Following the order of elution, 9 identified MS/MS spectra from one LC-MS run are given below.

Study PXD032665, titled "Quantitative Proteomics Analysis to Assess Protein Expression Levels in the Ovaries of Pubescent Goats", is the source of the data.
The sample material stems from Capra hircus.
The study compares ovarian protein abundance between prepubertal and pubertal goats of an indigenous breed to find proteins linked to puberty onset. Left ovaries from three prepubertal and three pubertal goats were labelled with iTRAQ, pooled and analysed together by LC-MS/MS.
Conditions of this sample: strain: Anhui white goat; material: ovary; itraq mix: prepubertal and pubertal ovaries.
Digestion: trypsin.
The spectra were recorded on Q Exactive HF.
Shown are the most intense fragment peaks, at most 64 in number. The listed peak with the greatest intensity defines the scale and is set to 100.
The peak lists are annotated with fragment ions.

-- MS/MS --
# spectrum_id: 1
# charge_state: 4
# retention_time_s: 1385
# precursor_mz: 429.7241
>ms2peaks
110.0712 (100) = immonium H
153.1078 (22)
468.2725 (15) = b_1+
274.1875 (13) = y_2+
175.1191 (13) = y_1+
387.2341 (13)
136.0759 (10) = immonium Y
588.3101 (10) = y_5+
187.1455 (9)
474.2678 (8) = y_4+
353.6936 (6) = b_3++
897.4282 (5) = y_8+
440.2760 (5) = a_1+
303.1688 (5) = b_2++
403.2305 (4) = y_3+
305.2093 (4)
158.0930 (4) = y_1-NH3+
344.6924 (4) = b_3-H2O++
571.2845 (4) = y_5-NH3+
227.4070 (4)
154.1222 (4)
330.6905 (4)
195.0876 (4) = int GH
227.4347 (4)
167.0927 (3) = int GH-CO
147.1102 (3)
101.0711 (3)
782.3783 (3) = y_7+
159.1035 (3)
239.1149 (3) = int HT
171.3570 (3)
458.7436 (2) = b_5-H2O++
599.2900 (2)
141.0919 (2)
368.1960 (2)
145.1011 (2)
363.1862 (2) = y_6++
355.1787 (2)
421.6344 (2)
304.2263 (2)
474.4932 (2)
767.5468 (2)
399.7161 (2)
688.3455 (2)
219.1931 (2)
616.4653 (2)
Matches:
- [+304.2054]-YHTIN[+0.9840]GHNAEVR: 0.90
PTMs: an iTRAQ 8-plex tag on the N-terminus and deamidation on N5
Calculated monoisotopic mass: 1714.8694 Da
Order not fixed by the main ion series: none

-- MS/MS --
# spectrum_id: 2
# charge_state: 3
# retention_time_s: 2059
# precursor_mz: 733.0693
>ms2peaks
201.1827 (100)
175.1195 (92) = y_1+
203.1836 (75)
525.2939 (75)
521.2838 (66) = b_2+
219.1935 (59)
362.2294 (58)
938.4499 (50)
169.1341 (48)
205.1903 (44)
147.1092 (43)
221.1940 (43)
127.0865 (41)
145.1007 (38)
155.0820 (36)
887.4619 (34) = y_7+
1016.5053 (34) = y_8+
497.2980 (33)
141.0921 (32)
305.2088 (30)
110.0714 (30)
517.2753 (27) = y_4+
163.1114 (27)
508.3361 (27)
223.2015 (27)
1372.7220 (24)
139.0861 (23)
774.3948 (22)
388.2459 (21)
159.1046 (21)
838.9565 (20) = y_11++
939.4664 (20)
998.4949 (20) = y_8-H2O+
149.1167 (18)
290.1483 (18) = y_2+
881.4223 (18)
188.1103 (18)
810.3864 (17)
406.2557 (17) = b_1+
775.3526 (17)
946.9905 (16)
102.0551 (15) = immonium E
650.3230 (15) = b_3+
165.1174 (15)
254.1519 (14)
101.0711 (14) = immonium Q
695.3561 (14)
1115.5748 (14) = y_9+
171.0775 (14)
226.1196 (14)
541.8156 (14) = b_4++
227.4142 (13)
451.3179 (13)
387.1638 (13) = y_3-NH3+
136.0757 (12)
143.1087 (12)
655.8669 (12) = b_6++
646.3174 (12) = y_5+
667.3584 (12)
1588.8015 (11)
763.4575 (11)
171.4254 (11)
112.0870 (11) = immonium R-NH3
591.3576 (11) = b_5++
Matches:
- [+304.2054]-TN[+0.9840]EK[+304.2054]VELQELNDR: 0.99
PTMs: an iTRAQ 8-plex tag on the N-terminus, deamidation on N2 and an iTRAQ 8-plex tag on K4
Calculated monoisotopic mass: 2196.1847 Da
Order not fixed by the main ion series: L7-Q8, L10-N11

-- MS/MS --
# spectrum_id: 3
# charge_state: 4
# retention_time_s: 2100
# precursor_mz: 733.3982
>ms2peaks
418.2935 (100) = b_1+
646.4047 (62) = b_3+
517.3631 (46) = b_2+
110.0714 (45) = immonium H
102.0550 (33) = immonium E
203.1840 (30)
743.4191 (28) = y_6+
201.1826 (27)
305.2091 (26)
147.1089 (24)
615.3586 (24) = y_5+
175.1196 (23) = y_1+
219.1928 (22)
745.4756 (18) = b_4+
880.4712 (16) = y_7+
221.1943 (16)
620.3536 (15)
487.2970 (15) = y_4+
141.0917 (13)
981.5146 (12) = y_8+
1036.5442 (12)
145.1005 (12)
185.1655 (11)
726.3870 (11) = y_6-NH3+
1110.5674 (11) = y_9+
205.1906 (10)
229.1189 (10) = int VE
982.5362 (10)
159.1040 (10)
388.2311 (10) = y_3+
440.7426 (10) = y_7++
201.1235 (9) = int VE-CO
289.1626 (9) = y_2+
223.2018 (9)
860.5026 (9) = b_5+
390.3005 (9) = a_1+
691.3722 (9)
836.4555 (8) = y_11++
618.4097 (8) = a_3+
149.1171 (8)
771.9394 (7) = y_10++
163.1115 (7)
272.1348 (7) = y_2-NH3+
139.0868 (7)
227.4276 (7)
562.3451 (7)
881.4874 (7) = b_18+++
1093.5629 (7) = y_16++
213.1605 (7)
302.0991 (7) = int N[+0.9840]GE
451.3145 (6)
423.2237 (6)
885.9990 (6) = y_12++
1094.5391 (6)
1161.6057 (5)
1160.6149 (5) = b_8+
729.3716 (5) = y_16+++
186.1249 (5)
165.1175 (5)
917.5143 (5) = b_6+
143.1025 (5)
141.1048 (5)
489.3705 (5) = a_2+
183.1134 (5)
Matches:
- [+304.2054]-LVEVN[+0.9840]GENVEK[+304.2054]ETHQQVVNR: 0.95
PTMs: an iTRAQ 8-plex tag on the N-terminus, deamidation on N5 and an iTRAQ 8-plex tag on K11
Calculated monoisotopic mass: 2929.5719 Da
Order not fixed by the main ion series: E7-N8

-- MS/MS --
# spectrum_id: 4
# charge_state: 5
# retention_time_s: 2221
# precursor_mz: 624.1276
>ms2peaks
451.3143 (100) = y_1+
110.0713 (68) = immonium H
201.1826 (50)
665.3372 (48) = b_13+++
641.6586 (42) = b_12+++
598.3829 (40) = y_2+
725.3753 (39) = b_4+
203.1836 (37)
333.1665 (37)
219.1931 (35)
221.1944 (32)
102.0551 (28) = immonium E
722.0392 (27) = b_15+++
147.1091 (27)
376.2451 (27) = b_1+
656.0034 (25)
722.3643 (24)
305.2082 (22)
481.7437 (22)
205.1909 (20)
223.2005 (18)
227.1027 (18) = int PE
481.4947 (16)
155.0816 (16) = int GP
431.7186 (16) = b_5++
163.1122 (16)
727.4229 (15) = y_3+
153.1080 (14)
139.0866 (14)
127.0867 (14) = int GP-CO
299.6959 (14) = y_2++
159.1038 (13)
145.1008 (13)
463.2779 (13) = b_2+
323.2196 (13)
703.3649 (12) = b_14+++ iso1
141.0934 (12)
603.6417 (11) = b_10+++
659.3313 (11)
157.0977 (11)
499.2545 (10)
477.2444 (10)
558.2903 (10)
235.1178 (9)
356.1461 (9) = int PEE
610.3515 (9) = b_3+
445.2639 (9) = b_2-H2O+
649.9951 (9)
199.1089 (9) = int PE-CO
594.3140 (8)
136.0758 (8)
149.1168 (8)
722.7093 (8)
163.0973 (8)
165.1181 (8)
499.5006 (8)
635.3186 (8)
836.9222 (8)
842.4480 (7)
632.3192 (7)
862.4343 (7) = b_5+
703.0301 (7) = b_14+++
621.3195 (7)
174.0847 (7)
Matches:
- [+304.2054]-ASFN[+0.9840]HFDK[+304.2054]DHGGALGPEEFK[+304.2054]: 0.99
PTMs: an iTRAQ 8-plex tag on the N-terminus, deamidation on N4, an iTRAQ 8-plex tag on K8 and an iTRAQ 8-plex tag on K20
Calculated monoisotopic mass: 3115.6131 Da
Order not fixed by the main ion series: F6-H10, P16-E17

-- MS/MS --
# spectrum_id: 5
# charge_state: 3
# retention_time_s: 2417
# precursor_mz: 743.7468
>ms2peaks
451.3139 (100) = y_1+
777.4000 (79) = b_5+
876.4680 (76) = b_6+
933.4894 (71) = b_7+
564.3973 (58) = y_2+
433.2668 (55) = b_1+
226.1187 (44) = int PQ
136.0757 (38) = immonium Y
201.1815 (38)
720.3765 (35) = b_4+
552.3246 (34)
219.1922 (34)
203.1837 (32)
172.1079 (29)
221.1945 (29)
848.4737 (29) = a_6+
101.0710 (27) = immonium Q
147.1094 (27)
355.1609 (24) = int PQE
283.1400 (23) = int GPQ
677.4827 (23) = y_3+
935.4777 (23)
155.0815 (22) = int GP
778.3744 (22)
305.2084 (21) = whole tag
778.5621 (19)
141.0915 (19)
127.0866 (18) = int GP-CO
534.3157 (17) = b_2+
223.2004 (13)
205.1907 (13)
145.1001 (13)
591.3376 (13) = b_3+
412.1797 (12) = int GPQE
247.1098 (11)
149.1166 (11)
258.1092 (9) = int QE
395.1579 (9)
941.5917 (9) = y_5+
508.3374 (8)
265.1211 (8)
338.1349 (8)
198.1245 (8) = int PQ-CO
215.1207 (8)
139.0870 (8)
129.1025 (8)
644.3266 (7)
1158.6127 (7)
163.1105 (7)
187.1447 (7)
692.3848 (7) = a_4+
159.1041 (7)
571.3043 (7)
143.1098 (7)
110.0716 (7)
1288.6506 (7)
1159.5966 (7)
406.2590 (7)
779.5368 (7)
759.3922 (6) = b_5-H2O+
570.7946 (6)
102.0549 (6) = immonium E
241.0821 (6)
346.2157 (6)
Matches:
- [+304.2054]-QTGEGVGPQEYTLIK[+304.2054] at M+1: 0.98
PTMs: an iTRAQ 8-plex tag on the N-terminus and an iTRAQ 8-plex tag on K15
Calculated monoisotopic mass: 2227.2310 Da
Order not fixed by the main ion series: P8-E10, Y11-T12

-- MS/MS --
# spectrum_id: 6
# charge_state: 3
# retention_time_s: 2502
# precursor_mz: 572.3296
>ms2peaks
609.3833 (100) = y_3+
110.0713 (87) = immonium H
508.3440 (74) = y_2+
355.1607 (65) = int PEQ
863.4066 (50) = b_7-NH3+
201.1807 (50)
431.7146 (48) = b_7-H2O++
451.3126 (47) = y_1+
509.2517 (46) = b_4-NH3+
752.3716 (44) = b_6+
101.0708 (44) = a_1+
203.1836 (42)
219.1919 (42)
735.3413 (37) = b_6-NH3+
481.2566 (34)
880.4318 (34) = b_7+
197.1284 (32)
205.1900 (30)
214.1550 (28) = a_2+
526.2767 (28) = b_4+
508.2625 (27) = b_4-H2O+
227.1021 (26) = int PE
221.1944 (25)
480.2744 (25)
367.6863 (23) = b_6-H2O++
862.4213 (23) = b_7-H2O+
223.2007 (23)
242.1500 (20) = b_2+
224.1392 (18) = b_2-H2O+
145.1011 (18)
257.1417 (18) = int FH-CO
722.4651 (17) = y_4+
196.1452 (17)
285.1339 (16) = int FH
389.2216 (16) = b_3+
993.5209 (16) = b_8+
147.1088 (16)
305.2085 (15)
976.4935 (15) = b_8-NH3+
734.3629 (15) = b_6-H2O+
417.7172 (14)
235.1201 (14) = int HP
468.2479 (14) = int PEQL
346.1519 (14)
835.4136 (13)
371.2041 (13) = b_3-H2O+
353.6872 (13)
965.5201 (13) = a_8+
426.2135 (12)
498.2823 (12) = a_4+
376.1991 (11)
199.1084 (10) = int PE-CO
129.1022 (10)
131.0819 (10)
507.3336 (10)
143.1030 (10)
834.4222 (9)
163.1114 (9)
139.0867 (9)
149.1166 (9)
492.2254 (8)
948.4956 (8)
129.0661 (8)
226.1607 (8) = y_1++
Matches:
- QLFHPEQLITGK[+304.2054]: 0.99
PTMs: an iTRAQ 8-plex tag on K12
Calculated monoisotopic mass: 1713.9721 Da
Order not fixed by the main ion series: Q1-L2, P5-E6

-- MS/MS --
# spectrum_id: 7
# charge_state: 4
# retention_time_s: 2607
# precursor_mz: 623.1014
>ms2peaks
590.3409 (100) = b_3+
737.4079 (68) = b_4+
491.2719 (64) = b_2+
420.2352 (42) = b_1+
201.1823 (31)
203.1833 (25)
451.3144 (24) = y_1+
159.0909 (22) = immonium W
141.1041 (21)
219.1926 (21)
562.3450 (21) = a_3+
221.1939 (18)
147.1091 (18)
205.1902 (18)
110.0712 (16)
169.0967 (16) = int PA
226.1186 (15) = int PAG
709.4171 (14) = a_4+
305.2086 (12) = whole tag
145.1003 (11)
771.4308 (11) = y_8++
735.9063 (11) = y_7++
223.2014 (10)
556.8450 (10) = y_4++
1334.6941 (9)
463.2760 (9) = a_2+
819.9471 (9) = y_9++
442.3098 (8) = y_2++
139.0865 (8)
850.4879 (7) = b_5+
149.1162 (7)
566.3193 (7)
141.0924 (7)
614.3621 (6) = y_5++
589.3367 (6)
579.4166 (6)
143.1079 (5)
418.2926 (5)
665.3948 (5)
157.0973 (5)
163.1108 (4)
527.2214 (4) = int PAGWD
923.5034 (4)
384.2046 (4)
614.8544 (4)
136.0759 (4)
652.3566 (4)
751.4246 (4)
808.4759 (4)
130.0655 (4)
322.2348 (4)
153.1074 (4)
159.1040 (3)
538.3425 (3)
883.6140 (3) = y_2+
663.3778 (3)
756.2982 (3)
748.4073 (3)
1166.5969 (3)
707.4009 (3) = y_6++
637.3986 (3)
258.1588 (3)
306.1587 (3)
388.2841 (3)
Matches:
- [+304.2054]-DAVFIPAGWDNDK[+304.2054]K[+304.2054] at M+1: 0.99
PTMs: an iTRAQ 8-plex tag on the N-terminus, an iTRAQ 8-plex tag on K13 and an iTRAQ 8-plex tag on K14
Calculated monoisotopic mass: 2487.3890 Da
Order not fixed by the main ion series: N11-D12

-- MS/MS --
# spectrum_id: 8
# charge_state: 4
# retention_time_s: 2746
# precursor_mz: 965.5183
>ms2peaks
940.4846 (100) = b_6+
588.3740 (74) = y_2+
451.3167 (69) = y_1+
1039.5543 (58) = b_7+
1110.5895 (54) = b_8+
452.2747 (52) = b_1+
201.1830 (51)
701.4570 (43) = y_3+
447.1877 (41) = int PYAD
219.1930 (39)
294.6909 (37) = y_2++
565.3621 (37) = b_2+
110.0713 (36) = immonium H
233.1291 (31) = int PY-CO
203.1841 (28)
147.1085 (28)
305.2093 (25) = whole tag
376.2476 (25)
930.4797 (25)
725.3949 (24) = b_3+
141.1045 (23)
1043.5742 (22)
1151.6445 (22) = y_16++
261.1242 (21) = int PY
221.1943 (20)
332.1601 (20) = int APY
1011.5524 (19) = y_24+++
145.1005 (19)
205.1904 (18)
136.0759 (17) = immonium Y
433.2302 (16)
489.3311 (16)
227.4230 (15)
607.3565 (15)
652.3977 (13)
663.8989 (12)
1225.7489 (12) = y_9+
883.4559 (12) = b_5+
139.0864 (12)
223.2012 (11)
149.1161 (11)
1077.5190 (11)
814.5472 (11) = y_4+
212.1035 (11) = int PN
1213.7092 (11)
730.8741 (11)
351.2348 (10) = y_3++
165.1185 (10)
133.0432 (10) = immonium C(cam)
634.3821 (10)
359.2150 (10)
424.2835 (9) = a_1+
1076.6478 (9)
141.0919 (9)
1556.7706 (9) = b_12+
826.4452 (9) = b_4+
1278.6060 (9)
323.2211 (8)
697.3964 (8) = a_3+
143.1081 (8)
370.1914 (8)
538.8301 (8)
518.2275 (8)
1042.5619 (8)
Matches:
- [+304.2054]-FLC[+57.0215]TGGVAPYADPNTC[+57.0215]K[+304.2054]GDSGGPLIIHK[+304.2054] at M+1: 0.98
PTMs: an iTRAQ 8-plex tag on the N-terminus, carbamidomethylation on C3, carbamidomethylation on C16, an iTRAQ 8-plex tag on K17 and an iTRAQ 8-plex tag on K28
Calculated monoisotopic mass: 3857.0372 Da
Order not fixed by the main ion series: P9-D12, P13-D19, S20-L24

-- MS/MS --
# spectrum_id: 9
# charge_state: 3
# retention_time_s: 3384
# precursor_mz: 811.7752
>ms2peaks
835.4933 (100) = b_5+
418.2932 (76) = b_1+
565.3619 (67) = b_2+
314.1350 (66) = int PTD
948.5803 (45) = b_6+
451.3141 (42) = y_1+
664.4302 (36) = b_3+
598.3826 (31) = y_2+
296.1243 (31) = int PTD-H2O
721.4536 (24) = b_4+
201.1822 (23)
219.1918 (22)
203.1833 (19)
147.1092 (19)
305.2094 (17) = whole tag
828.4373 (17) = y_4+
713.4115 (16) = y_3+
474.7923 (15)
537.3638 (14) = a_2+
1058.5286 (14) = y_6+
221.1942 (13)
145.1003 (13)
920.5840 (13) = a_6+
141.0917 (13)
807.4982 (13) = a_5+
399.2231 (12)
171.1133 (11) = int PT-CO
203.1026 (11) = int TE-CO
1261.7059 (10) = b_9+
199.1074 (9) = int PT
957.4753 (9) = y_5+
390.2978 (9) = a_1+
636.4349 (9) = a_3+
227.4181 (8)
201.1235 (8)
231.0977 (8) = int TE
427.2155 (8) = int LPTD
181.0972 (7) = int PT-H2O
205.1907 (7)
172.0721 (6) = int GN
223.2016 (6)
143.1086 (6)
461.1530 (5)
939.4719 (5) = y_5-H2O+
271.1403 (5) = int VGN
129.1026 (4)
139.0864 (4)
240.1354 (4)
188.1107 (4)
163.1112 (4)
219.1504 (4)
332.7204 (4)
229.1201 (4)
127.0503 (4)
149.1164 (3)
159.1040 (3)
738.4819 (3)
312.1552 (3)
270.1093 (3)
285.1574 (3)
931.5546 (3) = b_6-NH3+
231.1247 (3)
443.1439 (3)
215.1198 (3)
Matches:
- [+304.2054]-LFVGNLPTDITEDDFK[+304.2054] at M+1: 0.99
PTMs: an iTRAQ 8-plex tag on the N-terminus and an iTRAQ 8-plex tag on K16
Calculated monoisotopic mass: 2431.3096 Da
Order not fixed by the main ion series: P7-D9